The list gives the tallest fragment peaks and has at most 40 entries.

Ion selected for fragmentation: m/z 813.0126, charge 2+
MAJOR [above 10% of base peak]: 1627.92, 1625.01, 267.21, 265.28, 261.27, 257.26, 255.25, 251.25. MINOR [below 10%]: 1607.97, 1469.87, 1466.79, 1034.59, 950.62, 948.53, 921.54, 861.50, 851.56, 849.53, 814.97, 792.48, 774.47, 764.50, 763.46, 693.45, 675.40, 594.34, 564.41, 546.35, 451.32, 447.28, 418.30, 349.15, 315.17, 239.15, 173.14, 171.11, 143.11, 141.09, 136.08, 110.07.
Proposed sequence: (+304.21)-AAVEVSSIIK(+304.21) (highly likely)
Calculated monoisotopic mass: 1624.0057 Da
Precursor mass error: +3.1 ppm
Bonds covered: 8 of 9
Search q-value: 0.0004
Protein: ADP-ribosylation factor GTPase-activating protein 3 (Arfgap3, G3HXT1)
Position in protein: 206-215
Measured neutral mass: 1624.011 Da
Peak annotations: b2 447.28, y1 451.32, b3 546.35, y2 564.41, b4 675.40, b5 774.47, y5 851.56, b6 861.50, b7 948.53, y6 950.62, precursor 1625.01

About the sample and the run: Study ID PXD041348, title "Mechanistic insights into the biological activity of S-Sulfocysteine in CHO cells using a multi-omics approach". Source organism: Cricetulus griseus. Experimental condition: run type: fraction series; strain: CHO-K1 GS; material: cells; extract: tryptic peptides, high pH reversed-phase fraction; fraction: fraction 3. Cleaved with trypsin. The mass spectrometer used for acquisition was timsTOF Pro.